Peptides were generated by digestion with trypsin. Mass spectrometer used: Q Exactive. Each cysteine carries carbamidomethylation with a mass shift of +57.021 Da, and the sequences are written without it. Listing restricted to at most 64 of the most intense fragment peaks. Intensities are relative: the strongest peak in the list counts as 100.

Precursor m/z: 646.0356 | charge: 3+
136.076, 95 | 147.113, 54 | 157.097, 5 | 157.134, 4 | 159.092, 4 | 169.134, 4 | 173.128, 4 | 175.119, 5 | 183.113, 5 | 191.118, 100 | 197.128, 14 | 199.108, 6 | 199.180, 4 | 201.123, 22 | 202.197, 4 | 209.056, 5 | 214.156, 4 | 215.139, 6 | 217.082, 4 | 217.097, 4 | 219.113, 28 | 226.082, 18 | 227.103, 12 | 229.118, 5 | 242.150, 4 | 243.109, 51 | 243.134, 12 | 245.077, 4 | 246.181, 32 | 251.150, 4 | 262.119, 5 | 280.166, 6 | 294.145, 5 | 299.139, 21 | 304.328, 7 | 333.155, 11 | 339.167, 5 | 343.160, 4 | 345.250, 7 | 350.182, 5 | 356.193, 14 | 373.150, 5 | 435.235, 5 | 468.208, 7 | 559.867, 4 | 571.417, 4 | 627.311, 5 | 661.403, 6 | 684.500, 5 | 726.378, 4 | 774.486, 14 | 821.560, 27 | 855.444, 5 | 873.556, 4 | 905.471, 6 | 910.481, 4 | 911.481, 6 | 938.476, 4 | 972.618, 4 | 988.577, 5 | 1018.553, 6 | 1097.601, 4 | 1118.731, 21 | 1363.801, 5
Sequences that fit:
#1 AFNQLEDPSIHLLLVVK (almost certain)
Modifications: none
Molecular formula: C90H146N22O25
Bonds covered: 9 of 16
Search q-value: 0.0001
Measured neutral mass: 1935.085 Da
Marked peaks: y1 = 147.113, y2 = 246.181, y3 = 345.250, y3++ = 173.128, y5 = 571.417, y6 = 684.500, y7 = 821.560, y10 = 1118.731, y10++ = 559.867, b2 = 219.113, b3 = 333.155, a2 = 191.118, internal NQL = 356.193, internal PSIH = 435.235, internal PSIHLL = 661.403